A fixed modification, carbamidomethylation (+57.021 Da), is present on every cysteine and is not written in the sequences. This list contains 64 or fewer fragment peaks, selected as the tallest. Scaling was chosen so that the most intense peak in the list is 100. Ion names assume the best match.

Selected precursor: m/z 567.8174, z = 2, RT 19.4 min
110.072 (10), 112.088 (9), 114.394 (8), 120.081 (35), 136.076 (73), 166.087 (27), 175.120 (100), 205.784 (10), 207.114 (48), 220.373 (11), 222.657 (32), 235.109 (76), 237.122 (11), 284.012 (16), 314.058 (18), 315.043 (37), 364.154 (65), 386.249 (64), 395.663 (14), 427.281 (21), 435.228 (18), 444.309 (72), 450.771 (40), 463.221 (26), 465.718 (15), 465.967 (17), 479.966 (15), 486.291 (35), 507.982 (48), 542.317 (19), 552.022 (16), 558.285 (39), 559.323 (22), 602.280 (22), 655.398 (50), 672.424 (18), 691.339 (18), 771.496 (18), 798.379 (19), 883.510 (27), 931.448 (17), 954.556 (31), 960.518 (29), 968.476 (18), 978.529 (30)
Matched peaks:
175.120  y1
444.309  y3
559.323  y4
672.424  y5
771.496  y6
386.249  y6^2
450.771  y7^2
486.291  y8^2
235.109  b2
364.154  b3
463.221  b4
691.339  b6
960.518  b8
427.281  y3-NH3
542.317  y4-NH3
655.398  y5-NH3
883.510  y7-NH3
954.556  y8-NH3
558.285  b5-H2O
207.114  a2
435.228  a4
112.088  imm(R-NH3)
136.076  imm(Y)
Plausible peptides:
1. YAEVLDLRR [99%]
PTMs: none; Monoisotopic mass: 1133.6193 Da; Precursor error: +0.8 ppm; Cleavages seen: 7 of 8; Species: Homo sapiens; Neutral mass: 1133.620 Da

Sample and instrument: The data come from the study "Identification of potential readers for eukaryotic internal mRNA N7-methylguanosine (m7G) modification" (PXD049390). The sample material stems from Homo sapiens. Sample conditions: strain: HepG2; material: cell lysate; extract: biotinylated RNA probe streptavidin pull-down; fraction: gel band 02. The protease used was trypsin. The mass spectrometer used for acquisition was Orbitrap Fusion Lumos.